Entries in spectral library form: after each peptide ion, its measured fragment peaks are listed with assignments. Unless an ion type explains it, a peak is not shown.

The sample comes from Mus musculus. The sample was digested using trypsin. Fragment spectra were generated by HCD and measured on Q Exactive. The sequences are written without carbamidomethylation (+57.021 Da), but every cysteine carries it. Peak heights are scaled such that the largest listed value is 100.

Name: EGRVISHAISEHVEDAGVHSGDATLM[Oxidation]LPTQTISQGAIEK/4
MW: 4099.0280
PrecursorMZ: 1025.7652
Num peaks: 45
389.240 5 y3
517.297 7 y5
627.838 5 y12-H2O++
628.335 6 y6-NH3
636.844 29 y12++
645.352 7 y6
658.839 8 b12++
693.385 11 y13++
708.374 10 b13++
732.389 22 y7
761.695 9 b22+++
772.895 3 b14++
785.376 8 b23+++
819.060 15 b24+++
830.408 11 b15++
845.474 10 y8
856.754 20 b25+++
894.436 4 b17++
905.767 90 b26+++
943.465 38 b27+++
946.520 16 y9
1012.507 5 b19++
1021.267 9 p-H2O++++
1021.515 19 p-NH3++++
1021.765 19 p-NH3++++ isotope
1052.179 4 b30+++
1074.577 8 y10
1085.864 4 b31+++
1142.038 5 b22++
1175.627 9 y11
1177.571 5 b23++
1179.610 5 b11
1219.089 5 b24-H2O++
1228.092 5 b24++
1254.671 6 y12-H2O
1255.664 7 y12-NH3
1272.681 100 y12
1284.634 8 b25++
1343.160 3 y26++
1358.149 13 b26++
1385.767 17 y13
1405.694 4 b27-H2O++
1414.685 21 b27++
1532.799 12 y14
1645.893 4 y15
ID confidence: very high, 99%

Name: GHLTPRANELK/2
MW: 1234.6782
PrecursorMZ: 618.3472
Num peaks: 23
86.097 10 L/I immonium
110.072 7 H immonium
129.103 22 y1-H2O
130.087 17 y1-NH3
147.113 29 y1
167.093 14 a2
195.088 100 b2
260.198 22 y2
290.163 3 b3-H2O
308.171 33 b3
409.218 14 b4
479.751 2 b9-H2O++
488.753 19 b9++
545.292 14 b10++
589.840 12 y10++
609.344 14 p-H2O++
827.472 27 y7
911.506 2 y8-NH3
928.523 35 y8
976.496 31 b9
1024.590 3 y9-NH3
1041.610 32 y9
1089.585 11 b10
ID confidence: very high, 99%

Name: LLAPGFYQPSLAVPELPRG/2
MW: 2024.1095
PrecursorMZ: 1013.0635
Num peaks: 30
155.082 7 PG internal
199.181 13 a2
201.123 2 SL internal
226.119 3 QP internal
227.176 15 b2
298.212 3 b3
302.151 13 PGF internal
312.166 2 y3-NH3
329.193 9 y3
373.190 3 APGF internal
442.279 7 y4
465.215 10 PGFY internal
593.272 27 PGFYQ internal
599.359 4 b6
668.373 88 y6
762.421 4 b7
767.445 12 y7
815.935 3 y15++
838.479 12 y8
864.462 68 y16++
890.474 9 b8
899.980 21 y17++
1004.551 9 p-NH3++
1038.593 3 y10
1135.650 100 y11
1263.712 21 y12
1357.759 3 b13
1426.770 23 y13
1630.871 8 y15
1727.921 17 y16
ID confidence: very high, 99%

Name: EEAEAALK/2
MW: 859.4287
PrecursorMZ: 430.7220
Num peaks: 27
84.045 90 E-H2O immonium
84.082 26 K-NH3 immonium
86.097 54 L/I immonium
102.056 56 a1
129.103 42 y1-H2O
130.087 35 y1-NH3
147.113 89 y1
173.093 22 EA-CO internal
201.088 76 EA internal
231.098 35 a2
241.082 70 b2-H2O
242.187 9 y2-H2O
259.092 10 b2
260.198 57 y2
272.125 31 AEA internal
292.675 6 y6-H2O++
301.680 14 y6++
312.120 34 b3-H2O
331.235 45 y3
343.162 20 AEAA internal
402.272 100 y4
441.163 16 b4-H2O
512.201 10 b5-H2O
513.304 15 y5-H2O
531.316 45 y5
584.343 8 y6-H2O
602.352 71 y6
ID confidence: very high, 99%

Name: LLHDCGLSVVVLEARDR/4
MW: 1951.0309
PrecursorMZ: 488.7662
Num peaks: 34
143.118 4 GL-CO internal
159.113 21 SV-CO internal
171.113 6 GL internal
171.149 13 VV-CO internal
173.128 4 LS-CO internal
175.119 24 y1
185.165 7 VL-CO internal
187.108 9 SV internal
199.144 7 VV internal
199.181 6 a2
201.123 3 LS internal
213.160 2 VL internal
227.176 2 b2
253.095 6 HD internal
259.146 15 y4++
286.177 5 SVV internal
323.668 2 y5++
364.235 4 b3
380.209 19 y6++
429.744 47 y7++
479.278 100 y8++
500.257 2 y4-NH3
528.813 34 y9++
572.329 83 y10++
629.302 6 y5-NH3
646.329 4 y5
668.319 5 a6
696.315 35 b6
742.383 10 y6-NH3
781.403 5 a7
809.403 9 b7
841.451 5 y7-NH3
878.422 15 b8-H2O
896.432 8 b8
ID confidence: very high, 99%

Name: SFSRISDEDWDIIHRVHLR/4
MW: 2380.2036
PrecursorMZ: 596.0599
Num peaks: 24
175.119 11 y1
199.181 12 II-CO internal
207.113 98 a2
227.176 7 II internal
235.108 13 b2
409.250 14 y6++
448.928 8 y10+++
465.792 27 y7++
478.238 9 b4
522.336 54 y8++
571.337 8 y9-NH3++
579.848 90 y9++
591.553 7 p-H2O++++
672.888 64 y10++
678.359 7 b6
716.377 100 y17+++
730.402 38 y11++
765.400 19 y18+++
794.921 14 y12++
795.422 17 y12++ isotope
852.430 7 y13++
922.427 11 b8
1037.456 46 b9
1338.559 7 b11
ID confidence: very high, 99%